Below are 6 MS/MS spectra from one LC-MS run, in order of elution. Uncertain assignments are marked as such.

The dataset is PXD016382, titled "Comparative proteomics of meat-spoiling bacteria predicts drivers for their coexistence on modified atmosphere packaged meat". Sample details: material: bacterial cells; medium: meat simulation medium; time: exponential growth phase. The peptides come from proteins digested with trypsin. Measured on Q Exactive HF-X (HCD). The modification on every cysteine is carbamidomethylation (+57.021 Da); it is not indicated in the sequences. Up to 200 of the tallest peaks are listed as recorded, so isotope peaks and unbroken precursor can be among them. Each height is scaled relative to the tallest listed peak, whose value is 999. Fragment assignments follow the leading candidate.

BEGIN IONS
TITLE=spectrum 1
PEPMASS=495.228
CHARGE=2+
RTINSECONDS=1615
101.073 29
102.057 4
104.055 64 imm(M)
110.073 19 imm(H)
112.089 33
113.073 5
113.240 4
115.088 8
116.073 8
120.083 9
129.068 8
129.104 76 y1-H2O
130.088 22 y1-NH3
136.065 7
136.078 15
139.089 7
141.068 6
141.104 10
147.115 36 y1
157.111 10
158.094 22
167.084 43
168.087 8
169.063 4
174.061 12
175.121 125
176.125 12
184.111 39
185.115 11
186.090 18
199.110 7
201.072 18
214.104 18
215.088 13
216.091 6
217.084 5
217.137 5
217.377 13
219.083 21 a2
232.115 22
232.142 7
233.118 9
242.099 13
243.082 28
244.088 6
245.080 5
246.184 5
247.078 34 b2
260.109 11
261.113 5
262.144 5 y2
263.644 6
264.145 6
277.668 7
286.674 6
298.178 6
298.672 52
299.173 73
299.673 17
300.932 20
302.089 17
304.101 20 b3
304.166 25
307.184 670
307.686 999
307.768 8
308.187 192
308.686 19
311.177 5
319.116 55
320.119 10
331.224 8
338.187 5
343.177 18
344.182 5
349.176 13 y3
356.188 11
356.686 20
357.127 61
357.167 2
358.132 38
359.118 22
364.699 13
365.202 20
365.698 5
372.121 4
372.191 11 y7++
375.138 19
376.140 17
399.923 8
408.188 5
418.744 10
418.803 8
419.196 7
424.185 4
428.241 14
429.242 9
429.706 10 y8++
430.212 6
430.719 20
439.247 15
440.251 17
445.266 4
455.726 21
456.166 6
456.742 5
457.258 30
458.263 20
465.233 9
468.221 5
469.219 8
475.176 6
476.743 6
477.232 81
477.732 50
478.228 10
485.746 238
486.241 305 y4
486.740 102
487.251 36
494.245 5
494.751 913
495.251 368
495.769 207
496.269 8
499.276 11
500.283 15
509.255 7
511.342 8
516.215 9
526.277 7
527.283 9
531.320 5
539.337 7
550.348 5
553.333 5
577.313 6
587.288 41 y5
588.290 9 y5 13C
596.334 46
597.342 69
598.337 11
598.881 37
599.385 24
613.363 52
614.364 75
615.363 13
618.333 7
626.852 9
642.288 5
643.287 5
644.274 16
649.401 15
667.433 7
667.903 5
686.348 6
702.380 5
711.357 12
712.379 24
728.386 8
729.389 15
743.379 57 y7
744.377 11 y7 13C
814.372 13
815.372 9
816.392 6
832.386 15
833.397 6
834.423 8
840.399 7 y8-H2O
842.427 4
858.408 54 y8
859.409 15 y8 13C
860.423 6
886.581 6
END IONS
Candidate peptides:
#1 MDGVTHSDK 80%

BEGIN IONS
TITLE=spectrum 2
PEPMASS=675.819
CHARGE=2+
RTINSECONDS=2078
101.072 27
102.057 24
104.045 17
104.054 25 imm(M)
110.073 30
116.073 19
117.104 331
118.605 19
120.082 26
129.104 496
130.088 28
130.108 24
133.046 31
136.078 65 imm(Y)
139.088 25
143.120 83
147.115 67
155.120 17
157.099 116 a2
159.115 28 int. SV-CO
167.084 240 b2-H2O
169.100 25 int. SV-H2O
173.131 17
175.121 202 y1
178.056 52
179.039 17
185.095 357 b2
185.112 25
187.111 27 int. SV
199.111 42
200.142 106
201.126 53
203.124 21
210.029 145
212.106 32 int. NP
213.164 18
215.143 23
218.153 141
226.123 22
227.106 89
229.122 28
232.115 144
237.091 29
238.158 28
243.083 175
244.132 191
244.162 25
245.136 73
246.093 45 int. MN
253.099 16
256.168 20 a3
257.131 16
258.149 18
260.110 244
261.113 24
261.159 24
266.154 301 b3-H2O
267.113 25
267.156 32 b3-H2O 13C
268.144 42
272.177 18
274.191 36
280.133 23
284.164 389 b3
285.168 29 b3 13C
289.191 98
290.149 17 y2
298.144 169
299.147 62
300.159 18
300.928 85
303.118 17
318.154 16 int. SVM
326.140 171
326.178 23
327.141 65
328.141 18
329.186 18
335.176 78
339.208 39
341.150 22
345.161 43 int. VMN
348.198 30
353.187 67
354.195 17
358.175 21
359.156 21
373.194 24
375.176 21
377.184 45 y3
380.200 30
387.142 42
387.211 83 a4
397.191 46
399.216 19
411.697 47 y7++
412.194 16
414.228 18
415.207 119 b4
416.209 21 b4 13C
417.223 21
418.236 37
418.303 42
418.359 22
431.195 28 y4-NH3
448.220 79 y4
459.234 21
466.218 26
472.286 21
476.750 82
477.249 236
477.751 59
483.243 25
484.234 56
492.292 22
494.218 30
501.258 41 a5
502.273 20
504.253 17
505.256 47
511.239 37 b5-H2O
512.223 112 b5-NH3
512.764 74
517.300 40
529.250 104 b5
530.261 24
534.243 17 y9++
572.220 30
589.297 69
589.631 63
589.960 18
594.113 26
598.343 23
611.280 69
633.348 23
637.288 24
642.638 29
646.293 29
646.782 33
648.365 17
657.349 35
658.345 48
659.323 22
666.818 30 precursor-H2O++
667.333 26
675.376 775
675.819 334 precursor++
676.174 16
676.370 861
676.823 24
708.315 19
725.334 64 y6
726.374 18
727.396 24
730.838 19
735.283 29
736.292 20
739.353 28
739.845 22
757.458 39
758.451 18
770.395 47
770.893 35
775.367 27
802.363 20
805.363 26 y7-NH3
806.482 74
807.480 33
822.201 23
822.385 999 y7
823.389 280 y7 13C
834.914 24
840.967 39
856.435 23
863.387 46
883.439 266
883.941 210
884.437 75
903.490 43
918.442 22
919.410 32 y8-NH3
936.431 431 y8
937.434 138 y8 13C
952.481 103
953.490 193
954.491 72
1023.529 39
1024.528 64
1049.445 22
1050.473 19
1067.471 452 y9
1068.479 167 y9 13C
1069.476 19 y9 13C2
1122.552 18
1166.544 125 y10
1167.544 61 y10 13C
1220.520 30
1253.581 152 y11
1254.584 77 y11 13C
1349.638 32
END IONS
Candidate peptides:
#1 PSVMNPNYASDR 99%
Intensity explained: 39%

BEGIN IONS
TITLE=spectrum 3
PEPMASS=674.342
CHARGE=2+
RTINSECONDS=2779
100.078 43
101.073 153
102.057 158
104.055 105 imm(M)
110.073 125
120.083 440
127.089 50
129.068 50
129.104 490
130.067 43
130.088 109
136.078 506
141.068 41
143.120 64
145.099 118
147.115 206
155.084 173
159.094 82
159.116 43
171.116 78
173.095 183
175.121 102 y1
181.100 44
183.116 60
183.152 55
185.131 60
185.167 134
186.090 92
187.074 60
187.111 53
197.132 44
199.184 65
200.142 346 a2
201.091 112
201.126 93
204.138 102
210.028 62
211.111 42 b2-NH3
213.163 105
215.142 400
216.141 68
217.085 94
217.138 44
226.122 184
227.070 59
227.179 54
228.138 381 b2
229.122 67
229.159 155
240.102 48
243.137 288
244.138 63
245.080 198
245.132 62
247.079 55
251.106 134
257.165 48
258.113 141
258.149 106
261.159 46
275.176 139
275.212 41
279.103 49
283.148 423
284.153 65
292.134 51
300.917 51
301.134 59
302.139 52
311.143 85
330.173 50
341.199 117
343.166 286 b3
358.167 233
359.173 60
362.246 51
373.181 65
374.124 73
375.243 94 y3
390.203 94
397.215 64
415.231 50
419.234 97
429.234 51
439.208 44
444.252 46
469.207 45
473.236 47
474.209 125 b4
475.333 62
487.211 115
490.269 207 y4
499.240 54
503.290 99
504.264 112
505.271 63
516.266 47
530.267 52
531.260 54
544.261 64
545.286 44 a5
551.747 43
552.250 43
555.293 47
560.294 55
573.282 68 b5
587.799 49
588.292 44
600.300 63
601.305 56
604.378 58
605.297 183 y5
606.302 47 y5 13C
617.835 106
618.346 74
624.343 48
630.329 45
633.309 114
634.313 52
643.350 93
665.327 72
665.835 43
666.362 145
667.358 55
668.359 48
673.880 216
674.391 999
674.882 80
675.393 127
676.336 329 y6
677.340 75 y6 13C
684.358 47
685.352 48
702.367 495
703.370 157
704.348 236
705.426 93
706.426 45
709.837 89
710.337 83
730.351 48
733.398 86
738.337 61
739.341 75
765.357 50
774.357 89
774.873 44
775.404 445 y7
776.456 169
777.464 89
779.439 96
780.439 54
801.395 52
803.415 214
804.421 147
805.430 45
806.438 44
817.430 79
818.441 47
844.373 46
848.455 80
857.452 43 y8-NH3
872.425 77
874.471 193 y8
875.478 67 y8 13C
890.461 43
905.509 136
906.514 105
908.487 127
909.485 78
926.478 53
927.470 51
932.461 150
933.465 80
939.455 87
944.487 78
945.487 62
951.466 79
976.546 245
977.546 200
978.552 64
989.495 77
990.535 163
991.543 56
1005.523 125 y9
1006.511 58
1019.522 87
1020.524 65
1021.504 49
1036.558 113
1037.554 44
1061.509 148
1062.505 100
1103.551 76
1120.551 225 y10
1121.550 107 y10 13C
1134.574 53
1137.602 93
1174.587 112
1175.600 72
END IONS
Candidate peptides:
#1 NLDMVVAN(+0.98)DISR 99%
Intensity explained: 17% | Protein match: Coenzyme A biosynthesis bifunctional protein CoaBC (coaBC, A0A2X0R907) | Location: 342-353

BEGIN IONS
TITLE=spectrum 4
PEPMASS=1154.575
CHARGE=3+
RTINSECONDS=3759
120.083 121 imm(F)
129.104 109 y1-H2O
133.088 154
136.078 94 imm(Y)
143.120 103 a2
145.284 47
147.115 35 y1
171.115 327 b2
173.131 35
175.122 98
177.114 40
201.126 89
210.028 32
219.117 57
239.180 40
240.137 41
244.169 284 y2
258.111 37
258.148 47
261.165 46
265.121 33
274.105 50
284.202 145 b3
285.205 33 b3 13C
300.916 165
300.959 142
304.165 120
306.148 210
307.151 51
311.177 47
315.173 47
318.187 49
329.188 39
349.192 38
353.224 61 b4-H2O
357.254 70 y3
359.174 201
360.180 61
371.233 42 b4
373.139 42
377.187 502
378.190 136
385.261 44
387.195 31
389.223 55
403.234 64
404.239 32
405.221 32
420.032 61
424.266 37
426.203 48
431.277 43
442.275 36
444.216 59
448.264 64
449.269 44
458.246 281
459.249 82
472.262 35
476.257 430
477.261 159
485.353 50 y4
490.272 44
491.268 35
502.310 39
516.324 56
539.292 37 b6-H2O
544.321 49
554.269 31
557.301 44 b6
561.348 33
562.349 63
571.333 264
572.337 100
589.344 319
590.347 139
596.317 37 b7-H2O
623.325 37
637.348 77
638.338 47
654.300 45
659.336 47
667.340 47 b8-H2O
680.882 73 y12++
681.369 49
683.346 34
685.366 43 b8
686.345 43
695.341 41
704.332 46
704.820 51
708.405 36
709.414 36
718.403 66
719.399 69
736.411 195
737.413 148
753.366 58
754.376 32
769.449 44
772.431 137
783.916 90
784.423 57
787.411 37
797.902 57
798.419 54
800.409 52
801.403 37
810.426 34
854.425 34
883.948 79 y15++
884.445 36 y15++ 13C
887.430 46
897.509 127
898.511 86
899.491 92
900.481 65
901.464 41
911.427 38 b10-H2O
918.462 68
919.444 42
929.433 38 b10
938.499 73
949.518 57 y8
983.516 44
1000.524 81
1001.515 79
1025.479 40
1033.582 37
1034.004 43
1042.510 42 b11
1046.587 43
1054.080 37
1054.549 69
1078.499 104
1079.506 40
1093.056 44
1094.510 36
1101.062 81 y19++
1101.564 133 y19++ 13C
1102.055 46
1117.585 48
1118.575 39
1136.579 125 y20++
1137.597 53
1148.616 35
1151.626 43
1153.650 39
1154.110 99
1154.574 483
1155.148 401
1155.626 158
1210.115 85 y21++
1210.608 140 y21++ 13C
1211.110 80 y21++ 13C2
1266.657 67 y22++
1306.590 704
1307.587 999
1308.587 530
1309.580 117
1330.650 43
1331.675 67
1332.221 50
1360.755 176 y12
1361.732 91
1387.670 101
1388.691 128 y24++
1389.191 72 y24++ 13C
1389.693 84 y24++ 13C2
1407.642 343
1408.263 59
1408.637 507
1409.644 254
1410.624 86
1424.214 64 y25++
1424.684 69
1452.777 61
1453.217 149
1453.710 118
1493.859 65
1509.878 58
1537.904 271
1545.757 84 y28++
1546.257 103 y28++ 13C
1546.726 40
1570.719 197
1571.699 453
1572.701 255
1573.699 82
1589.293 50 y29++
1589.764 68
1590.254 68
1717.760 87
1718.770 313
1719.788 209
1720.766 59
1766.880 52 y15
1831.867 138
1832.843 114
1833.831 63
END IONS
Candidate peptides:
#1 VALSGEGADELFAGYTIYNEPNSLAMFDKIPK at M+1 70%

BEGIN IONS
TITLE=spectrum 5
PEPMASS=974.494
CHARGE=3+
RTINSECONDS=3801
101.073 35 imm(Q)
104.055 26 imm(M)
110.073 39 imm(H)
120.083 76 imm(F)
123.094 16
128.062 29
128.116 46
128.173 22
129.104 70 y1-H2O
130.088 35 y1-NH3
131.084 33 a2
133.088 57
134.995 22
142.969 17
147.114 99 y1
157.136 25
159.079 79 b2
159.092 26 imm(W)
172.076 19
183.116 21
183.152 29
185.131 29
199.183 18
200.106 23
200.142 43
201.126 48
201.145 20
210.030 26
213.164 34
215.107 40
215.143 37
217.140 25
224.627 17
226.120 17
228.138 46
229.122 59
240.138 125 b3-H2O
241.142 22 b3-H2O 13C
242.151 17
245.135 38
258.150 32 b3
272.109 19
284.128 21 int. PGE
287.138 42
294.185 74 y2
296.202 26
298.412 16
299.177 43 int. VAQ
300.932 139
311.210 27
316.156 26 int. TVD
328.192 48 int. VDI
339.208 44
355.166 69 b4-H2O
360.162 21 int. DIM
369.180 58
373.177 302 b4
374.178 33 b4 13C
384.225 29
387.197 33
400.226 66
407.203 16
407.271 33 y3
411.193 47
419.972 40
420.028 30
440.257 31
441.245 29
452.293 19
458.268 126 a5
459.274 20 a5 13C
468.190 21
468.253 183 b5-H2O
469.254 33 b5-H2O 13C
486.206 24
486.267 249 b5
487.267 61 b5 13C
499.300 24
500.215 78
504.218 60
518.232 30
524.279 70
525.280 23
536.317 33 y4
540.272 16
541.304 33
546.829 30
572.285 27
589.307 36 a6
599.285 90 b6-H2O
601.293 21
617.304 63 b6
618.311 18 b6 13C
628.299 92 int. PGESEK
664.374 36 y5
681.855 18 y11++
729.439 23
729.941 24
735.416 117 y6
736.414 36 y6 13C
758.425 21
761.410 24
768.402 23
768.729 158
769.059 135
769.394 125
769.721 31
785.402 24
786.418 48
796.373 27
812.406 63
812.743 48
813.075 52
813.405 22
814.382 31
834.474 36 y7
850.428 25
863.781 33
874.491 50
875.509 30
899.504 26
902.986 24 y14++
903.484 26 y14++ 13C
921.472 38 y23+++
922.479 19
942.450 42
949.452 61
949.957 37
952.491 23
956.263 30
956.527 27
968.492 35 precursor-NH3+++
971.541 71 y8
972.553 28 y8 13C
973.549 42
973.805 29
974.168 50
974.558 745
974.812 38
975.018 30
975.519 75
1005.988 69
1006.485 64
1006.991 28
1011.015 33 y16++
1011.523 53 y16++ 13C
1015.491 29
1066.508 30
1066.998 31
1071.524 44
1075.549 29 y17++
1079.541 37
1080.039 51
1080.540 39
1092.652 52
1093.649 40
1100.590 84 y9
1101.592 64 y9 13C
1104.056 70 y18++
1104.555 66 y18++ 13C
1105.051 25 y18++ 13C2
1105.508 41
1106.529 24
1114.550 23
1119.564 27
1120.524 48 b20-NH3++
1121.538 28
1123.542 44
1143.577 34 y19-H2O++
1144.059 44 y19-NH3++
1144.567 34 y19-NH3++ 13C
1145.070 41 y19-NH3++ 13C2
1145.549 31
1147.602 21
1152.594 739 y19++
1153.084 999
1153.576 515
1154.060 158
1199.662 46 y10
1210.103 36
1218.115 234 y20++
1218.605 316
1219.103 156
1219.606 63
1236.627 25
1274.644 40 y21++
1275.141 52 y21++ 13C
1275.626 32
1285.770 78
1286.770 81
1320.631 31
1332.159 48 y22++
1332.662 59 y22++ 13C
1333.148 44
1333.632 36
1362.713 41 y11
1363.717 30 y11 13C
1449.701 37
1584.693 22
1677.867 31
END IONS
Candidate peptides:
#1 GTVDIMPGESEKWQYVEHVAQEIFK at M+1 99%
Intensity explained: 38% | Protein match: Histidine--tRNA ligase (hisS, A0A1D2L7L8) | Location: 8-32

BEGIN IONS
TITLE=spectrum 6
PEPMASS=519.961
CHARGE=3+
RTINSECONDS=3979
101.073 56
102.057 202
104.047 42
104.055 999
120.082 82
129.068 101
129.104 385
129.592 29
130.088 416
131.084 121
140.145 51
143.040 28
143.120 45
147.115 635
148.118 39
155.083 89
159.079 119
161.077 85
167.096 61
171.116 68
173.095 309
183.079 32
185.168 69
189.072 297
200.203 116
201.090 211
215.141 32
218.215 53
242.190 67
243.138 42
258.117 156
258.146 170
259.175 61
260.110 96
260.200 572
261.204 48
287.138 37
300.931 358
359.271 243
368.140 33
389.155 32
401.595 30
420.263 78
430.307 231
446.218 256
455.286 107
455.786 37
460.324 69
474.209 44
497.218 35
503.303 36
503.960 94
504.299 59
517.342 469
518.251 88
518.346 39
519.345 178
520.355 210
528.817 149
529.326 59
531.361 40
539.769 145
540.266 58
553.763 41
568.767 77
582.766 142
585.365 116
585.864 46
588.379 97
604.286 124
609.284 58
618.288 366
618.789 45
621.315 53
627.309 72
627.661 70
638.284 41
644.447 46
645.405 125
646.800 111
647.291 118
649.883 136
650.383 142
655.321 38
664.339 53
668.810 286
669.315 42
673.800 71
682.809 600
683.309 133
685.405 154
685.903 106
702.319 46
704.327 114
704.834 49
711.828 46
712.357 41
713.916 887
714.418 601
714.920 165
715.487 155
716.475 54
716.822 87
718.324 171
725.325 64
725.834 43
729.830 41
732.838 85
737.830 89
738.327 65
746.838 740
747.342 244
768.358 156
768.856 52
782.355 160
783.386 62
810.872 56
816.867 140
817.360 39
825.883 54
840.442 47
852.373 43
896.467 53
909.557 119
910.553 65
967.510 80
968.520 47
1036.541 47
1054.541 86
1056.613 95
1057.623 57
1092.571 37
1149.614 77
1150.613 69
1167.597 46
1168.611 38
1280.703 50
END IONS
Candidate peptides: unknown